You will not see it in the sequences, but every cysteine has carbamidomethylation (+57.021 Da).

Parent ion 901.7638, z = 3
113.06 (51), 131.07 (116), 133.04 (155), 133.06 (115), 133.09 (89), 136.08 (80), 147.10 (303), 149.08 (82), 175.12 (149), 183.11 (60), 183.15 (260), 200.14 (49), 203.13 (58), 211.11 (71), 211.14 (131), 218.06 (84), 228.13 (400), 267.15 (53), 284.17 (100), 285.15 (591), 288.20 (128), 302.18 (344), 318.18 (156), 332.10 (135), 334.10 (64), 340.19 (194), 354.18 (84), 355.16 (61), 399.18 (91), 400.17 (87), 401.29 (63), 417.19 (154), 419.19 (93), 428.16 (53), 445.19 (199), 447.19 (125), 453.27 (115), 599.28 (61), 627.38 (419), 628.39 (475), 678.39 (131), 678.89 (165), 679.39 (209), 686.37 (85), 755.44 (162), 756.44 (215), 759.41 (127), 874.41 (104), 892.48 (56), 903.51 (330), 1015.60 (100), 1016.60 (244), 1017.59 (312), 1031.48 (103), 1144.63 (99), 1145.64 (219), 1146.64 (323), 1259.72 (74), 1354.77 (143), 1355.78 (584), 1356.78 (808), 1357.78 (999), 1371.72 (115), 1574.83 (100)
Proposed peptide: CPEVLFQPSLIGMEAPGIHETTYN
Estimated probability: 0.45
Competing matches: nothing close
Observed mass: 2702.270 Da
What each peak is: y1 at 133.06, y9 at 1031.48, b5 at 599.28, b7 at 874.41, a1 at 133.04, Y immonium at 136.08

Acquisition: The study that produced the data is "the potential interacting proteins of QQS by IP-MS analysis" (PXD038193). The sample was obtained from Arabidopsis thaliana. Experimental condition: material: anthers; time: flower stage 12-15; genotype: QQS overexpression (35S:QQS-GFP); extract: anti-GFP immunoprecipitation. Peptides were produced with trypsin as the protease. The spectra come from LTQ, and fragmentation was by HCD.